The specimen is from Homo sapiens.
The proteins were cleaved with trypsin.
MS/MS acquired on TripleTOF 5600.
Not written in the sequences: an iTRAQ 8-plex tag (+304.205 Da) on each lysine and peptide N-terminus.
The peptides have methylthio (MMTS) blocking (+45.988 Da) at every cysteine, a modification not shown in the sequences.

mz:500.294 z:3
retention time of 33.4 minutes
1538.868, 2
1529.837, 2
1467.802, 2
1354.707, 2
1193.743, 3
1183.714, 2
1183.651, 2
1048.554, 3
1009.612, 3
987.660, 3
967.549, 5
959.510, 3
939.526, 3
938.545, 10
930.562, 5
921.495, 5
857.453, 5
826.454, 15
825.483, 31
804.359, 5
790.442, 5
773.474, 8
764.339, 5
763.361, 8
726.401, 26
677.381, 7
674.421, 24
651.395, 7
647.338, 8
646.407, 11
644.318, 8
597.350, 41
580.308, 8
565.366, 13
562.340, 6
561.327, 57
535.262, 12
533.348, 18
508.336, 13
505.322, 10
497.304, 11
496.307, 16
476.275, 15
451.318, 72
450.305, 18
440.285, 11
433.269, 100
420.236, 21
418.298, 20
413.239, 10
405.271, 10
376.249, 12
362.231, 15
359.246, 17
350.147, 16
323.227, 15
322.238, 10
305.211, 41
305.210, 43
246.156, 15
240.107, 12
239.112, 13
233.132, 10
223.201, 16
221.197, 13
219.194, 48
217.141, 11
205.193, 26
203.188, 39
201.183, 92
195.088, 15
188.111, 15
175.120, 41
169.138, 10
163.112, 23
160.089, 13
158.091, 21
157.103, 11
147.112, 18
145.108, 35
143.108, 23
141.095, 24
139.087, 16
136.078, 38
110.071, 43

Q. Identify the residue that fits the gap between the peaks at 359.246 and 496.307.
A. Gap of 137.061 observed, consistent with residue mass 137.059 for histidine (H).

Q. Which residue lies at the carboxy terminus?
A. Arginine, R.

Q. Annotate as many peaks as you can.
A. y1+ (175.120), y2+ (246.156), y3+ (359.246), y4+ (496.307), y5+ (597.350), y6+ (726.401), y7++ (413.239), y8+ (938.545), b1+ (433.269), b2+ (561.327), b3+ (674.421), b4+ (773.474), y1-NH3+ (158.091), a1+ (405.271), a2+ (533.348), a3+ (646.407), immonium H (110.071)

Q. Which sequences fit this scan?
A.
#1 QQLVETHLAR	firm, 99%

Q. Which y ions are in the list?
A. y1, y2, y3, y4, y5, y6, y7 and y8.